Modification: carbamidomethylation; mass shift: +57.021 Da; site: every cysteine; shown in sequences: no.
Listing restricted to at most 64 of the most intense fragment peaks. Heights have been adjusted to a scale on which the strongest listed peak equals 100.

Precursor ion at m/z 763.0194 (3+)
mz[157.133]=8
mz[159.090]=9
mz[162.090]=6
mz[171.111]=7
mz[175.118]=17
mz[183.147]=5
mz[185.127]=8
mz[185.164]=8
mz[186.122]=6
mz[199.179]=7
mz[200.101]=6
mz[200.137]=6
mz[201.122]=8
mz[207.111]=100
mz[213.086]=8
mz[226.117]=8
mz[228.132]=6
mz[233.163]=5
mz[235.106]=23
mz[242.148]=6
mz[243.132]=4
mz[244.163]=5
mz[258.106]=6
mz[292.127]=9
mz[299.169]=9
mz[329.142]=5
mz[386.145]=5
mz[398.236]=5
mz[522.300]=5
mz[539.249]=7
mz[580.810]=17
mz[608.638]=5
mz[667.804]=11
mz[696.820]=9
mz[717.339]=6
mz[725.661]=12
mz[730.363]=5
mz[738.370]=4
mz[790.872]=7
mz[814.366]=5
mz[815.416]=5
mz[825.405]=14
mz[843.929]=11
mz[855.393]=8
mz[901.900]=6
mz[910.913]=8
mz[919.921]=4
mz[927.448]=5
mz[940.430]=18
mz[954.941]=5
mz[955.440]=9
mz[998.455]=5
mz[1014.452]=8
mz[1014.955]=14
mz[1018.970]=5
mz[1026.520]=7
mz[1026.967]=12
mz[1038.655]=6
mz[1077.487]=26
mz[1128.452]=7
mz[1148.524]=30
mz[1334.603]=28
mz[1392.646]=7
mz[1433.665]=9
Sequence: SFGSAQEFVWAHDSSEYAIR
Match confidence: 99%
Modifications: none; Formula: C103H143N27O33; Matched intensity: 61%; Bond coverage: 14 of 19; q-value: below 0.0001; Protein match: Coatomer subunit beta' (COPB2, A0A671Z3D3); Order not fixed by the main ion series: S1-F2, A5-Q6, S15-E16, Y17-I19
Fragment ions:
mz[157.133]=8 [AI-CO internal]
mz[159.090]=9 [imm. W]
mz[162.090]=6 [unknown]
mz[171.111]=7 [unknown]
mz[175.118]=17 [y1]
mz[183.147]=5 [unknown]
mz[185.127]=8 [AI internal]
mz[185.164]=8 [unknown]
mz[186.122]=6 [unknown]
mz[199.179]=7 [unknown]
mz[200.101]=6 [AQ internal]
mz[200.137]=6 [unknown]
mz[201.122]=8 [unknown]
mz[207.111]=100 [a2]
mz[213.086]=8 [unknown]
mz[226.117]=8 [unknown]
mz[228.132]=6 [unknown]
mz[233.163]=5 [unknown]
mz[235.106]=23 [b2]
mz[242.148]=6 [unknown]
mz[243.132]=4 [unknown]
mz[244.163]=5 [unknown]
mz[258.106]=6 [QE internal]
mz[292.127]=9 [b3]
mz[299.169]=9 [unknown]
mz[329.142]=5 [AQE internal]
mz[386.145]=5 [unknown]
mz[398.236]=5 [unknown]
mz[522.300]=5 [y4]
mz[539.249]=7 [y9^2+]
mz[580.810]=17 [unknown]
mz[608.638]=5 [unknown]
mz[667.804]=11 [y11^2+]
mz[696.820]=9 [unknown]
mz[717.339]=6 [y12^2+]
mz[725.661]=12 [unknown]
mz[730.363]=5 [unknown]
mz[738.370]=4 [y6]
mz[790.872]=7 [y13^2+]
mz[814.366]=5 [unknown]
mz[815.416]=5 [unknown]
mz[825.405]=14 [y7]
mz[843.929]=11 [unknown]
mz[855.393]=8 [y14^2+]
mz[901.900]=6 [unknown]
mz[910.913]=8 [y15-NH3^2+]
mz[919.921]=4 [unknown]
mz[927.448]=5 [unknown]
mz[940.430]=18 [y8]
mz[954.941]=5 [y16^2+]
mz[955.440]=9 [y16^2+ isotope]
mz[998.455]=5 [y17^2+]
mz[1014.452]=8 [unknown]
mz[1014.955]=14 [unknown]
mz[1018.970]=5 [unknown]
mz[1026.520]=7 [unknown]
mz[1026.967]=12 [y18^2+]
mz[1038.655]=6 [unknown]
mz[1077.487]=26 [y9]
mz[1128.452]=7 [unknown]
mz[1148.524]=30 [y10]
mz[1334.603]=28 [y11]
mz[1392.646]=7 [unknown]
mz[1433.665]=9 [y12]

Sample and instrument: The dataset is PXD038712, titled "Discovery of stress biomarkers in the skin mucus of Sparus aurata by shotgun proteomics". Species: Sparus aurata. Sample details: material: skin mucus; treatment: hypoxia. Digestion was done with trypsin. Instrument: Q Exactive.